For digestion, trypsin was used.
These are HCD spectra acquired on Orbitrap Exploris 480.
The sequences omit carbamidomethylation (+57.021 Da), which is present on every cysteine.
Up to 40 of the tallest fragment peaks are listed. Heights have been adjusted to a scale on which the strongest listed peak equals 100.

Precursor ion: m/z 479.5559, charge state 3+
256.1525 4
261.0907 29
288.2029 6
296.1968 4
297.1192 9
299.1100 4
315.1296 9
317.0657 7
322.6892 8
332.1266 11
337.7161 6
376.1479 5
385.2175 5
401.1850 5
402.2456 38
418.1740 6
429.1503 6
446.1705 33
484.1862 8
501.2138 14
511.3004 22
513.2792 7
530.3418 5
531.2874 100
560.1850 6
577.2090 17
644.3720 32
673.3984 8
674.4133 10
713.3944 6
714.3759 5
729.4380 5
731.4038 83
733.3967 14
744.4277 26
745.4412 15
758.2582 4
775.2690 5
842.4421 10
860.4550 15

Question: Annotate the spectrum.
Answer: y2 +LR 288.2029 | y3 +N 402.2456 | y4 +E 531.2874 | y5 +L 644.3720 | y5++ 322.6892 | y6 +S 731.4038 | b2 +ME 261.0907 | b3 +A 332.1266 | b4 +N 446.1705 | b5 +M 577.2090 | y3-NH3 385.2175 | y4-H2O 513.2792 | y6-H2O 713.3944 | y6-NH3 714.3759 | y7-H2O 842.4421 | b5-NH3 560.1850 | b7-H2O 775.2690 | a4 418.1740 | internal-EAN-H2O 297.1192 | internal-EAN 315.1296

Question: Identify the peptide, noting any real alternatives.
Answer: MEANMESLENLR
Certainty: 99%

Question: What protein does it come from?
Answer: Mutual gliding-motility protein MglA (mglA, Q1DB04), residues 110 to 121.

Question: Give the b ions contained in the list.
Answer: b2, b3, b4 and b5.

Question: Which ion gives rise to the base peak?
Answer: The annotation at m/z 531.2874 is y4, which stands for the last 4 residues (ENLR), charge 1+.

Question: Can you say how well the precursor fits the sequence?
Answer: The mass error is +1.6 ppm, as the calculated m/z is 479.5551.